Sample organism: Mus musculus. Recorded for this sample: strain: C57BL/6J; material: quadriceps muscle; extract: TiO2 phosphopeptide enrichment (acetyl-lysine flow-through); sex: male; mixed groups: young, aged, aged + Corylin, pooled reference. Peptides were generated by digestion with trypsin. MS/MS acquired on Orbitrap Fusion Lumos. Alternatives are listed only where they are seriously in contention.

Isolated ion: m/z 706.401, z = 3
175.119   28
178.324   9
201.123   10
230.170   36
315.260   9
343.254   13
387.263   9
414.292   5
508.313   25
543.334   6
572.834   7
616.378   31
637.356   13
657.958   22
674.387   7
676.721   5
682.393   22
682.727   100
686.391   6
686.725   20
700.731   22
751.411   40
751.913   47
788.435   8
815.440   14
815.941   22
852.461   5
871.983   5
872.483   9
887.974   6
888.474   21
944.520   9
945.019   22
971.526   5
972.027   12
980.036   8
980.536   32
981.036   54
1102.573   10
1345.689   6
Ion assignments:
* 175.119 = y(1)
* 616.378 = y(4)
* 1102.573 = y(8)
* 852.461 = y(11)++
* 887.974 = y(12)++
* 343.254 = b(1)
* 414.292 = b(2)
* 543.334 = b(3)
* 508.313 = b(5)++
* 572.834 = b(6)++
* 637.356 = b(7)++
* 751.411 = b(9)++
* 815.440 = b(10)++
* 871.983 = b(11)++
* 315.260 = a(1)
* 700.731 = parent-NH3+++
* 230.170 = cleaved tag
* 751.913 = b(9)++ M+1
* 815.941 = b(10)++ M+1
* 872.483 = b(11)++ M+1
Potential peptides:
1. [TMT6plex]-IAEK[TMT6plex]DEEIDQLK[Lactyl]R (75%)
2. anything else (25%)
Measured neutral mass: 2116.181 Da